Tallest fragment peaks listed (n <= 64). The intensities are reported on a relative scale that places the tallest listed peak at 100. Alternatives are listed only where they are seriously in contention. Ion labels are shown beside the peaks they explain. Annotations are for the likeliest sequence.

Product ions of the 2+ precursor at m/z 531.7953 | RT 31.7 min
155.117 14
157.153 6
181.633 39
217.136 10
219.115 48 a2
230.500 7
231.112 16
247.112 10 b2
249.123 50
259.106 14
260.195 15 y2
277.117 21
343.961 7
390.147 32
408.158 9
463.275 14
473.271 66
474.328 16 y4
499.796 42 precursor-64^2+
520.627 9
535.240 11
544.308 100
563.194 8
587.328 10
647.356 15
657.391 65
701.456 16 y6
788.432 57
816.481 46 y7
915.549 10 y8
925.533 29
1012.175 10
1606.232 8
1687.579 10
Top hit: M(+15.99)VDNITILK
Certainty: high, 99%
Formula: C46H83N11O15S | Backbone bonds with an ion: 5 of 8 | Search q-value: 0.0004 | From protein: Peroxisomal membrane protein PEX25 (PEX25, Q02969) | Species: Saccharomyces cerevisiae | Observed mass: 1061.576 Da

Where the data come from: The origin of the sample is Saccharomyces cerevisiae. Recorded for this sample: strain: BY4741; material: isolated vacuoles; genotype: vps35 deletion; time: stationary phase. The digest was prepared with trypsin. MS/MS on Orbitrap Eclipse, fragmentation by HCD.